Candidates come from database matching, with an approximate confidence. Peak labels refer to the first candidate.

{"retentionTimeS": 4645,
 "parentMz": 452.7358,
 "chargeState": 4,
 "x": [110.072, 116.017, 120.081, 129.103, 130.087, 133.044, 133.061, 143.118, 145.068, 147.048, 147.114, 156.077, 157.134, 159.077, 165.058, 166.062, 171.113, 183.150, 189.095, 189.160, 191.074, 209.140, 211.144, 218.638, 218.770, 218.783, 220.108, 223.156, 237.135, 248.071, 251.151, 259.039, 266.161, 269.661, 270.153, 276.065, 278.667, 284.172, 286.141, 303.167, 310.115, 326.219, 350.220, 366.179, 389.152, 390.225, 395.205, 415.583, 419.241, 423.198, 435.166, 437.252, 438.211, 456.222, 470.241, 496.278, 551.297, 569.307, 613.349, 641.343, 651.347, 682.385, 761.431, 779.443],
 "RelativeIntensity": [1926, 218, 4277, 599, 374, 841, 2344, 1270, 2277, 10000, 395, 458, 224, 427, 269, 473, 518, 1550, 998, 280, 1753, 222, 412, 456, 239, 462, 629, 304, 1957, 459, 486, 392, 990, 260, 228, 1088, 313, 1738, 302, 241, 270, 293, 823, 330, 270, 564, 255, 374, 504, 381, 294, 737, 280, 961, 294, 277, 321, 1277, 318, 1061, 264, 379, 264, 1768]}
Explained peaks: 147.11: y1 +K, 284.17: y2 +H, 456.22: y4 +GD, 569.31: y5 +L, 682.39: y6 +I, 779.44: y7 +P, 390.23: y7++, 470.24: y8++ +C(cam), 237.14: b2 +VH, 350.22: b3 +L, 437.25: b4 +S, 641.34: b6 +FG, 129.10: y1-H2O, 130.09: y1-NH3, 266.16: y2-H2O, 438.21: y4-H2O, 551.30: y5-H2O, 761.43: y7-H2O, 419.24: b4-H2O, 209.14: a2, 613.35: a6, 286.14: int. GLD, 310.12: int. GDH, 389.15: int. LDC(cam), 423.20: int. LGDH, 496.28: int. PILGD, 110.07: imm. H, 120.08: imm. F, 133.04: imm. C(cam)
Top hit: VHLSFGLDC(cam)PILGDHK 99%
Mods: carbamidomethylation on C9
Formula: C81H126N22O23S
Precursor mass error: +3.0 ppm
Intensity explained: 44%
Bonds covered: 11 of 15
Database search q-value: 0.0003
Species: Homo sapiens
Precursor neutral mass: 1806.914 Da
Order not shown by the fragments: V1-H2, F5-G6, L7-D8, G13-D14

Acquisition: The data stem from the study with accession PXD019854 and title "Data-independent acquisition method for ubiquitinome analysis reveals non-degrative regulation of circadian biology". Taxon: Homo sapiens. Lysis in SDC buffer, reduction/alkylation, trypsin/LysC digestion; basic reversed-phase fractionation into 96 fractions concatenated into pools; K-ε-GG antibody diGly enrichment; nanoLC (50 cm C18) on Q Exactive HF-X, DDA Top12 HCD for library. The sample: strain: U2OS; material: cells; treatment: MG132 (proteasome inhibitor); dose: 10 µM; time: 4 h; medium: DMEM with 10% fetal bovine serum; extract: diGly (K-ε-GG) antibody enrichment; fraction: pool P2. Protease: trypsin. The experiment used HCD for fragmentation.